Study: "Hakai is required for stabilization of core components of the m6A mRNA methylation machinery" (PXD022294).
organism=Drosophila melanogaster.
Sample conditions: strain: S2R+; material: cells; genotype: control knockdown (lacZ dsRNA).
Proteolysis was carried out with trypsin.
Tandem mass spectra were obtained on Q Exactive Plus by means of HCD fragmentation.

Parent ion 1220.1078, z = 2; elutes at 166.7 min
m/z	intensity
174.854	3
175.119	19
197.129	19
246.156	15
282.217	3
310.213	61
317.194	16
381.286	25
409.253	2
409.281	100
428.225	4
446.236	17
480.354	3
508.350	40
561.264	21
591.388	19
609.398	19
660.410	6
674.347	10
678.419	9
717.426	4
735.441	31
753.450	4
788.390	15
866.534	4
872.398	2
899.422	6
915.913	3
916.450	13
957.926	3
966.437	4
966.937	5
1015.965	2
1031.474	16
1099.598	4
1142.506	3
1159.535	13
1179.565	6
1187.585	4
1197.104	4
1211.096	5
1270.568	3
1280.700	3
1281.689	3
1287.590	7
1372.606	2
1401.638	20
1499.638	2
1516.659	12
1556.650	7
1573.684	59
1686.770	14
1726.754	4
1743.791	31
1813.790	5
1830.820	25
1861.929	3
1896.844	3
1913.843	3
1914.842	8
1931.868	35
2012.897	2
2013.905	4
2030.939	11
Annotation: 175.119 is y(1), 246.156 is y(2), 317.194 is y(3), 446.236 is y(4), 561.264 is y(5), 674.347 is y(6), 788.390 is y(7), 916.450 is y(8), 1031.474 is y(9), 1159.535 is y(10), 1287.590 is y(11), 1401.638 is y(12), 1516.659 is y(13), 1573.684 is y(14), 1686.770 is y(15), 1743.791 is y(16), 872.398 is y(16)++, 1830.820 is y(17), 915.913 is y(17)++, 1931.868 is y(18), 966.437 is y(18)++, 2030.939 is y(19), 1015.965 is y(19)++, 197.129 is b(2), 310.213 is b(3), 409.281 is b(4), 508.350 is b(5), 609.398 is b(6), 753.450 is b(8), 866.534 is b(9), 428.225 is y(4)-H2O, 899.422 is y(8)-NH3, 1142.506 is y(10)-NH3, 1270.568 is y(11)-NH3, 1499.638 is y(13)-NH3, 1556.650 is y(14)-NH3, 1726.754 is y(16)-NH3, 1813.790 is y(17)-NH3, 1913.843 is y(18)-H2O, 1914.842 is y(18)-NH3, 957.926 is y(18)-NH3++, 2013.905 is y(19)-NH3, 591.388 is b(6)-H2O, 678.419 is b(7)-H2O, 735.441 is b(8)-H2O, 1861.929 is b(18)-NH3, 282.217 is a(3), 381.286 is a(4), 480.354 is a(5), 1211.096 is precursor-H2O++, 966.937 is y(18)++ 13C
Possible identities:
#1 (+26)-LGLVVTSGLGDNQQDQNLDEAAR - 0.85
Calculated mass: 2438.2037 Da
Species: Drosophila melanogaster